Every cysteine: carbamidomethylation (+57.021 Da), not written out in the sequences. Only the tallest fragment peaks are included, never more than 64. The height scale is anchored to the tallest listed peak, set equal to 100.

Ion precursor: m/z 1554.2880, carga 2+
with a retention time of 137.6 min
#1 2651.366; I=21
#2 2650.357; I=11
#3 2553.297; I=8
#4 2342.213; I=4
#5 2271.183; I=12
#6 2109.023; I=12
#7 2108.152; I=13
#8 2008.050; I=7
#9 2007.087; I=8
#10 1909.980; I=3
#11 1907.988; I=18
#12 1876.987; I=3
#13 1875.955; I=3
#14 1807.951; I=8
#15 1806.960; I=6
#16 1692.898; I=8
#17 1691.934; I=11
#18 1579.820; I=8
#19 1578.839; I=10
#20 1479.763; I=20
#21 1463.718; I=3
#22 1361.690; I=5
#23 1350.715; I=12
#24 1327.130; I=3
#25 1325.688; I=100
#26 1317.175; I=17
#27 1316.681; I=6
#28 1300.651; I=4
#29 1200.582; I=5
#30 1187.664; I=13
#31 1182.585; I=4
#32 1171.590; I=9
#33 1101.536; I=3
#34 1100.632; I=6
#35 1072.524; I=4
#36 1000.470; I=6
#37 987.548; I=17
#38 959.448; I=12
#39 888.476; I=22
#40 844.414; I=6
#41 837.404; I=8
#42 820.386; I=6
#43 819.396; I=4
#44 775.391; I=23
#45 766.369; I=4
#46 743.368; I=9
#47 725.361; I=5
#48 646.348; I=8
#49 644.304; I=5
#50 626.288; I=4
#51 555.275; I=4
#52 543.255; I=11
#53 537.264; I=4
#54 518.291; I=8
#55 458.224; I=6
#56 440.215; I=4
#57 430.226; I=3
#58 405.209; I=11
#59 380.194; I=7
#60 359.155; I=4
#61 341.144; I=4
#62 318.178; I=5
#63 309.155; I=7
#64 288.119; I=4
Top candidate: VGETAPPNAYTVTDLVEYSIVIEQLSNGK
Chance of being right: 0.99
Modifications: none
Monoisotopic mass: 3106.5710 Da
Error: -3.1 ppm
Backbone bonds with an ion: 21 of 28
Source protein: Dolichyl-diphosphooligosaccharide--protein glycosyltransferase 48 kDa subunit (Ddost, G3H9T1)
Organism: Cricetulus griseus
Residues the ladder does not order: V1-A5, P7-N8, N27-K29
Annotation:
#1 2651.366; I=21 y_24 isotope
#2 2650.357; I=11 y_24
#3 2553.297; I=8 y_23
#4 2342.213; I=4 y_21
#5 2271.183; I=12 y_20
#6 2109.023; I=12 ?
#7 2108.152; I=13 y_19
#8 2008.050; I=7 ?
#9 2007.087; I=8 y_18
#10 1909.980; I=3 ?
#11 1907.988; I=18 y_17
#12 1876.987; I=3 ?
#13 1875.955; I=3 ?
#14 1807.951; I=8 y_16 isotope
#15 1806.960; I=6 y_16
#16 1692.898; I=8 ?
#17 1691.934; I=11 y_15
#18 1579.820; I=8 ?
#19 1578.839; I=10 y_14
#20 1479.763; I=20 y_13
#21 1463.718; I=3 ?
#22 1361.690; I=5 ?
#23 1350.715; I=12 y_12
#24 1327.130; I=3 ?
#25 1325.688; I=100 y_24 2+
#26 1317.175; I=17 y_24-NH3 2+
#27 1316.681; I=6 y_24-H2O 2+
#28 1300.651; I=4 ?
#29 1200.582; I=5 b_12
#30 1187.664; I=13 y_11
#31 1182.585; I=4 b_12-H2O
#32 1171.590; I=9 y_21 2+
#33 1101.536; I=3 b_11
#34 1100.632; I=6 y_10
#35 1072.524; I=4 ?
#36 1000.470; I=6 b_10
#37 987.548; I=17 y_9
#38 959.448; I=12 ?
#39 888.476; I=22 y_8
#40 844.414; I=6 ?
#41 837.404; I=8 b_9
#42 820.386; I=6 b_9-NH3
#43 819.396; I=4 b_9-H2O
#44 775.391; I=23 y_7
#45 766.369; I=4 b_8
#46 743.368; I=9 ?
#47 725.361; I=5 ?
#48 646.348; I=8 y_6
#49 644.304; I=5 int PPNAYT
#50 626.288; I=4 ?
#51 555.275; I=4 b_6
#52 543.255; I=11 int PPNAY
#53 537.264; I=4 b_6-H2O
#54 518.291; I=8 y_5
#55 458.224; I=6 b_5
#56 440.215; I=4 b_5-H2O
#57 430.226; I=3 a_5
#58 405.209; I=11 y_4
#59 380.194; I=7 int APPN
#60 359.155; I=4 int GETA
#61 341.144; I=4 ?
#62 318.178; I=5 y_3
#63 309.155; I=7 int PPN
#64 288.119; I=4 int GET

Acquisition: The sample under study is from Cricetulus griseus. Sample details: strain: CHO-K1 (monoclonal antibody producing); material: cells; medium: SFM-II; treatment: temperature shift to 31 °C. The proteins were cleaved with trypsin. Instrument = Orbitrap Eclipse; fragmentation = HCD.